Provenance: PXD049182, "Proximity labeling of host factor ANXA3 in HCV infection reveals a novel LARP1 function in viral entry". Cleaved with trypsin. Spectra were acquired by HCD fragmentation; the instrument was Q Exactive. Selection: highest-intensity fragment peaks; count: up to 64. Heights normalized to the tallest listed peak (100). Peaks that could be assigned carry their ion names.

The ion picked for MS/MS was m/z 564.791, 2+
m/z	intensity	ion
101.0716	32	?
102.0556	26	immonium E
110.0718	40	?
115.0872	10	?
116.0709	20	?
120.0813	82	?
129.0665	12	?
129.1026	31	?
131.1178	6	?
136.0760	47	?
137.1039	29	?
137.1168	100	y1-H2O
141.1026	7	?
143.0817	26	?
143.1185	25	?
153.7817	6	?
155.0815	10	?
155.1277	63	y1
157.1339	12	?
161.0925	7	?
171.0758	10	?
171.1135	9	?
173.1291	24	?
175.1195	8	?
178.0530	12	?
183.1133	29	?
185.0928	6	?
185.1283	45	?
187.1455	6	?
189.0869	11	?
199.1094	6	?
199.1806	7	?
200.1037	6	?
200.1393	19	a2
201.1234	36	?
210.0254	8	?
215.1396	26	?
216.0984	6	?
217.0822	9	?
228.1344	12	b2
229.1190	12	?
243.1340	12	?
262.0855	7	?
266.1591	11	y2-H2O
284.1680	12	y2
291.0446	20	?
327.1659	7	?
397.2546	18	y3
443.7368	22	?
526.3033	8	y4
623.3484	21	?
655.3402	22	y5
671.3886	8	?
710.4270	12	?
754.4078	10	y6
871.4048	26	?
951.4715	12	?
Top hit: INM[Oxidation]VEELEK[Label:13C(6)15N(2)] (confidence 99%)
Formula: C41[13C]6H81N9[15N]2O18S | Explained intensity: 27% | Cleavages seen: 7 of 8 | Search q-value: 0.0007 | Protein match: Lysine--tRNA ligase (KARS1, Q15046) | Position in protein: 394-402 | Observed mass: 1127.567 Da